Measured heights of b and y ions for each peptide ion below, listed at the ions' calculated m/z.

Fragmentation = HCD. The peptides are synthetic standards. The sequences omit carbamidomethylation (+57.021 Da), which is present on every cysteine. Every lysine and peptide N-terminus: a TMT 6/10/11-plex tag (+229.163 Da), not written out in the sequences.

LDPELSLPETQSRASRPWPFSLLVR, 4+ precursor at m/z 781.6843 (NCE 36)
1223.672 6% "b9"
1114.641 19% "y9"
1094.630 6% "b8"
1064.077 6% "y18++"
997.577 12% "b7"
950.850 6% "b23+++"
889.485 56% "y23+++"
884.493 31% "b6"
831.509 19% "y7"
814.120 6% "y21+++"
797.461 12% "b5"
776.425 6% "y20+++"
684.377 38% "b4"
670.699 12% "b16+++"
634.355 19% "y16+++"
555.334 6% "b3"
458.281 100% "b2"
343.254 19% "b1"
175.119 44% "y1"

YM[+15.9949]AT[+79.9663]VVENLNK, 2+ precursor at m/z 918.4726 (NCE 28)
1225.639 3% "y8"
1119.500 3% "b7"
1044.625 26% "y7"
990.457 5% "b6"
945.557 23% "y6"
846.488 100% "y5"
717.446 14% "y4"
611.306 11% "b3"
603.403 6% "y3"
540.269 8% "b2"
490.319 16% "y2"
393.234 17% "b1"
376.276 36% "y1"

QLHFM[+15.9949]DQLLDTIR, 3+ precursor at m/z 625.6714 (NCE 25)
1267.635 6% "y10"
1120.567 24% "y9"
973.531 59% "y8"
858.504 47% "y7"
794.406 12% "b11++"
755.440 12% "b4"
743.882 59% "b10++"
730.446 53% "y6"
702.851 6% "y11++"
686.368 18% "b9++"
634.321 41% "y10++"
629.826 65% "b8++"
617.362 82% "y5"
608.372 100% "b3"
573.284 100% "b7++"
560.787 6% "y9++"
509.255 76% "b6++"
504.278 41% "y4"
471.313 29% "b2"
451.741 59% "b5++"
389.251 65% "y3"
378.224 65% "b4++"
358.229 6% "b1"
304.690 82% "b3++"
175.119 29% "y1"
120.081 24% "Imm-F"

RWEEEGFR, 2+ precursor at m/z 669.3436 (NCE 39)
1016.500 11% "b6"
959.478 12% "b5"
952.416 31% "y7"
830.436 12% "b4"
766.337 11% "y6"
701.393 13% "b3"
637.294 21% "y5"
582.288 5% "b7++"
572.351 4% "b2"
508.754 9% "b6++"
508.251 31% "y4"
480.243 12% "b5++"
415.722 10% "b4++"
386.271 29% "b1"
379.209 60% "y3"
322.187 8% "y2"
175.119 100% "y1"

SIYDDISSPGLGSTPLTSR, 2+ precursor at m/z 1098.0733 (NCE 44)
1487.770 3% "y15"
1372.743 8% "y14"
1264.626 3% "b10"
1259.659 6% "y13"
1172.627 3% "y12"
1110.552 6% "b8"
1085.595 14% "y11"
1023.520 9% "b7"
988.542 2% "y10"
936.488 10% "b6"
931.521 2% "y9"
823.404 88% "b5"
818.437 6% "y8"
761.415 3% "y7"
708.377 39% "b4"
674.383 3% "y6"
593.350 12% "b3"
573.336 25% "y5"
476.283 2% "y4"
430.286 32% "b2"
363.199 8% "y3"
317.202 100% "b1"
262.151 10% "y2"
175.119 31% "y1"

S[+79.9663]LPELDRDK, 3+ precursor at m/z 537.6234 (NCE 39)
1101.610 5% "y7"
964.459 3% "b6"
849.432 2% "b5"
762.431 2% "y4"
736.348 16% "b4"
647.404 4% "y3"
618.297 3% "b8++"
607.851 26% "y8++"
560.784 2% "b7++"
551.309 66% "y7++"
510.253 13% "b2"
502.782 4% "y6++"
491.303 47% "y2"
438.261 69% "y5++"
397.169 24% "b1"
381.719 10% "y4++"
376.276 65% "y1"
324.206 100% "y3++"

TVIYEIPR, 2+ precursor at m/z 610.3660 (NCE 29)
948.560 51% "b6"
889.514 23% "y7"
835.476 100% "b5"
790.446 20% "y6"
706.434 15% "b4"
677.362 9% "y5"
543.370 24% "b3"
430.286 18% "b2"
385.256 62% "y3"
331.218 18% "b1"
272.172 20% "y2"
175.119 22% "y1"

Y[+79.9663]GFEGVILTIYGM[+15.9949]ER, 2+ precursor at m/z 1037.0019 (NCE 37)
1565.785 5% "b11"
1402.722 7% "b10"
1289.638 8% "b9"
1188.590 28% "b8"
1111.582 7% "y9"
1075.506 62% "b7"
998.498 8% "y8"
962.422 100% "b6"
885.413 6% "y7"
863.354 43% "b5"
806.332 55% "b4"
784.366 6% "y6"
677.290 29% "b3"
671.282 8% "y5"
530.221 28% "b2"
508.218 4% "y4"
473.200 59% "b1"
304.162 27% "y2"
175.119 71% "y1"

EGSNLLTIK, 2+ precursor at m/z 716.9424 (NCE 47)
944.525 3% "b7"
843.477 14% "b6"
730.393 36% "b5"
703.492 3% "y4"
617.309 100% "b4"
590.407 16% "y3"
503.266 31% "b3"
489.360 20% "y2"
416.234 22% "b2"
376.276 65% "y1"
359.213 47% "b1"

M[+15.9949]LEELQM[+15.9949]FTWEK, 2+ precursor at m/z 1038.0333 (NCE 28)
1585.777 4% "y10"
1570.748 2% "b10"
1456.734 11% "y9"
1384.669 6% "b9"
1327.692 13% "y8"
1283.621 6% "b8"
1214.608 15% "y7"
1136.553 7% "b7"
1086.549 20% "y6"
989.518 27% "b6"
939.514 35% "y5"
861.459 30% "b5"
792.445 37% "y4"
748.375 32% "b4"
691.398 47% "y3"
619.332 33% "b3"
505.318 49% "y2"
490.290 25% "b2"
377.206 40% "b1"
376.276 100% "y1"